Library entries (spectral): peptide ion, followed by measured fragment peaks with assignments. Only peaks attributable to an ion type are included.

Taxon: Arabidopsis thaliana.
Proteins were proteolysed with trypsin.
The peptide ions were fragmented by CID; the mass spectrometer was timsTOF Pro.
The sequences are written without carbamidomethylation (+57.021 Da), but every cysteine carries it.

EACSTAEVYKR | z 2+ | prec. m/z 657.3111
361.122 9 b3
424.746 7 y7-H2O^2+
430.143 6 b4-H2O
448.159 5 b4
466.288 19 y3
548.275 12 y9-H2O^2+
565.360 8 y4
620.243 5 b6
694.401 33 y5
765.437 49 y6
848.471 13 y7-H2O
866.478 49 y7
953.515 9 y8
1096.514 5 y9-NH3
1113.545 100 y9
1184.596 27 y10
Probability correct: 0.99

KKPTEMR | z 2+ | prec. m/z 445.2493
306.161 4 y2
418.186 1 y3-NH3
435.206 3 y3
436.255 1 parent-H2O^2+
536.257 10 y4
615.291 2 y5-H2O
616.285 4 y5-NH3
633.311 100 y5
761.410 7 y6
Probability correct: 0.99

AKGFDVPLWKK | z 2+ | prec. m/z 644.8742
461.297 7 y3
501.241 5 b5-H2O
519.261 4 b5
525.327 10 PLWK internal
600.837 3 y10-NH3^2+
609.364 16 y10^2+
618.336 7 b6
671.436 24 y5
828.464 7 b8
885.533 13 y7
1014.542 3 b9
1014.569 3 y8-H2O
1032.614 9 y8
1089.627 18 y9
1288.760 100 parent
Probability correct: 0.99